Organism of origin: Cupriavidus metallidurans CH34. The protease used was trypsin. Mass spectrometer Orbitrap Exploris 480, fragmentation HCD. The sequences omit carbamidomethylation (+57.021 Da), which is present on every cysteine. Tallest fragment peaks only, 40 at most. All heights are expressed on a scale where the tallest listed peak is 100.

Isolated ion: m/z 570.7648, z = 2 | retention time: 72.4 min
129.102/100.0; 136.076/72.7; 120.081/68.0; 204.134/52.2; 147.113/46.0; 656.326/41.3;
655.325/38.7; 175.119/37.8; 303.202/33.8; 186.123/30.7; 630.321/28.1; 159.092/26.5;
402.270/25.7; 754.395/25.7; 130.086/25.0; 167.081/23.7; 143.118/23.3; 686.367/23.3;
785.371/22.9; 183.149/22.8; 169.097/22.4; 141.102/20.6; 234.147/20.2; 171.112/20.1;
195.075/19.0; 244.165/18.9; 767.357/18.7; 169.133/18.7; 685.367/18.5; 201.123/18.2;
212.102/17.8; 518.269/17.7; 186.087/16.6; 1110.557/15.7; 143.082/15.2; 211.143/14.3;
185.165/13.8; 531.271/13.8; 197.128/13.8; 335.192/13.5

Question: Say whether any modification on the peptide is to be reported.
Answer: Yep: cyclisation to pyroglutamate on the N-terminus.

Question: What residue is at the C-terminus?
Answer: Lysine [K].

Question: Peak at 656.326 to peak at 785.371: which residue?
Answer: Difference 129.045, in line with glutamate (E) (residue mass 129.043).

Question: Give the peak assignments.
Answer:
129.102: y1-H2O
120.081: imm. F
147.113: y1
656.326: y6
130.086: y1-NH3
785.371: y7
234.147: y2
767.357: y7-H2O
335.192: y3

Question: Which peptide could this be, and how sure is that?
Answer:
1. [Gln->pyro-Glu]-QMIESSFTSK, 0.99